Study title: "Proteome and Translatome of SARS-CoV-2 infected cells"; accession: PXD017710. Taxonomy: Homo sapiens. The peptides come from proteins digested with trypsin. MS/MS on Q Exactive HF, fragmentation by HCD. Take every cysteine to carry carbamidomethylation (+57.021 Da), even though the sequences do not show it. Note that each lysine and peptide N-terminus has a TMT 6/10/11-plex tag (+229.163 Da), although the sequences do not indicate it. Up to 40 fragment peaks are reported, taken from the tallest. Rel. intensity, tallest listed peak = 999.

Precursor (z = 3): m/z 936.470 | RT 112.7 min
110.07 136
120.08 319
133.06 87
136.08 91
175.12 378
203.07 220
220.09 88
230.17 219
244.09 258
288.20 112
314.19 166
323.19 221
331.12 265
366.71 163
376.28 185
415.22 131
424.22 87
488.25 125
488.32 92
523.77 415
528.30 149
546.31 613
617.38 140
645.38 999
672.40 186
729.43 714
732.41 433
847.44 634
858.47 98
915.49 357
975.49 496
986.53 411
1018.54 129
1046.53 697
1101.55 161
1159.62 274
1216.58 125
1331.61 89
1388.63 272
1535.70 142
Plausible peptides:
* TGGTVSDQALLFGDDDAGEGPSSLIR [0.99]
Elemental formula: C116[13C]4H192N31[15N]O45; Calculated mass: 2806.3824 Da; Share of listed intensity explained: 83%; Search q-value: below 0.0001; From protein: ATP-dependent RNA helicase DDX24 (DDX24, Q9GZR7); Residues: 321-346; Taxon: Homo sapiens; Neutral mass: 2806.388 Da; Order not shown by the fragments: T1-T4, P21-S22, S23-L24
Fragment matches:
120.08 → immonium F
175.12 → y1
203.07 → int(SD)
230.17 → tag ion
244.09 → int(DQ)
288.20 → y2
331.12 → int(SDQ)
488.32 → y4
528.30 → b4-H2O
546.31 → b4
617.38 → a5
645.38 → b5
672.40 → y6
729.43 → y7
732.41 → b6
847.44 → b7
858.47 → y8
915.49 → y9
975.49 → b8
986.53 → y10
1018.54 → a9
1046.53 → b9
1101.55 → y11
1159.62 → b10
1216.58 → y12
1331.61 → y13
1388.63 → y14
1535.70 → y15